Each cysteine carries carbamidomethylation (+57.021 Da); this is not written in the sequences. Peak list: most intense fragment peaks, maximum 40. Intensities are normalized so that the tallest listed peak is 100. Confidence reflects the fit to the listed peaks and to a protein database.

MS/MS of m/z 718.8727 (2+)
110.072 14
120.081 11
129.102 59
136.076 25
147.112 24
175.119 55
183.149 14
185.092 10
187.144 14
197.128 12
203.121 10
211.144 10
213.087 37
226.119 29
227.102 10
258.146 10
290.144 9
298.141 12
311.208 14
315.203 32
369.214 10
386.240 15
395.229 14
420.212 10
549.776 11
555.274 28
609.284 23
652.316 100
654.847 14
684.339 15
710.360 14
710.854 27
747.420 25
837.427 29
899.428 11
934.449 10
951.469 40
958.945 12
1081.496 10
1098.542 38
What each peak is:
652.32 y5
175.12 y1
951.47 y8
1098.54 y9
226.12 b3
837.43 y7
555.27 y4
110.07 imm. H
710.36 precursor-NH3++
654.85 y11++
183.15 PL-CO internal
120.08 imm. F
549.78 y9++
211.14 PL internal
934.45 y8-NH3
1081.50 y9-NH3
290.14 y2
Putative peptide: AGPLFNGKPHQDR - 0.99
Formula: C63H97N21O18; Monoisotopic mass: 1435.7320 Da; Backbone bonds with an ion: 9 of 12; Source protein: Lipase member H (LIPH, Q8WWY8); Protein's organism: Homo sapiens; Precursor neutral mass: 1435.731 Da

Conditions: Species: Homo sapiens. Spectra were acquired by HCD fragmentation.